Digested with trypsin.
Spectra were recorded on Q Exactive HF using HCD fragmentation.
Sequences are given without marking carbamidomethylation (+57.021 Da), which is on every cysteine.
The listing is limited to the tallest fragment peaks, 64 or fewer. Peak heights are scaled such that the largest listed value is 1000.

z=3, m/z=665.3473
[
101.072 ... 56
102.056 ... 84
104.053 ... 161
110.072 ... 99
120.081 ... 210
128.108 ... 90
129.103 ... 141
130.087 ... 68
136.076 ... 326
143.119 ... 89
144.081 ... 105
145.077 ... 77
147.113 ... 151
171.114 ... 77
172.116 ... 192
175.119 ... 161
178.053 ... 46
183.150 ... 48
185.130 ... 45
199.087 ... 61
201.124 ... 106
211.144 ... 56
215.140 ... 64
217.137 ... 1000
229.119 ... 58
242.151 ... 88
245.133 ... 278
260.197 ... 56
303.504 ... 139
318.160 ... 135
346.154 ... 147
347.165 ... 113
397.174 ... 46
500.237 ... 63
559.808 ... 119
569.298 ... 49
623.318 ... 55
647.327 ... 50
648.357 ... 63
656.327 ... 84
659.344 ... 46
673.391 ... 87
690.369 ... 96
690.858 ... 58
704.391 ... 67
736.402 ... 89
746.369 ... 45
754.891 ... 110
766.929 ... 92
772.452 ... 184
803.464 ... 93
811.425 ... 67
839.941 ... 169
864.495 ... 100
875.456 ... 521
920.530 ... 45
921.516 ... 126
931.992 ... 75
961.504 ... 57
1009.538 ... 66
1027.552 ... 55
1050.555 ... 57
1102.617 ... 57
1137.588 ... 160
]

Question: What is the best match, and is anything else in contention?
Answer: {"MIAGLEEISEGKLYIGDR": "99%"}

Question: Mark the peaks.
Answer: a2 = 217.137, y16++ = 875.456, imm. Y = 136.076, b2 = 245.133, y15++ = 839.941, y1 = 175.119, imm. M = 104.053, y10 = 1137.588, y8 = 921.516, y3 = 347.165, y13++ = 754.891, internal IS = 201.124, y7 = 864.495, y12++ = 690.369, internal GL-CO = 143.119, y6 = 736.402, internal IAG = 242.151, imm. E = 102.056, internal GL = 171.114, y17++ = 931.992, y14++ = 811.425, y9 = 1050.555, y5 = 623.318, y10++ = 569.298, parent-H2O+++ = 659.344, y13-NH3++ = 746.369, internal IA = 185.130

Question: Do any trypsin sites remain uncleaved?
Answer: 1 in total, after K12.

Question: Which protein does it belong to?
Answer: Multiple sugar transport system ATP-binding protein (DFP98_13680, A0A3D9I7B0, Cohnella phaseoli), residues 50 to 67; the same sequence is also encoded elsewhere (other genes: 1).

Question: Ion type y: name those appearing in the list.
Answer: y1, y3, y5, y6, y7, y8, y9, y10, y12, y13, y14, y15, y16 and y17.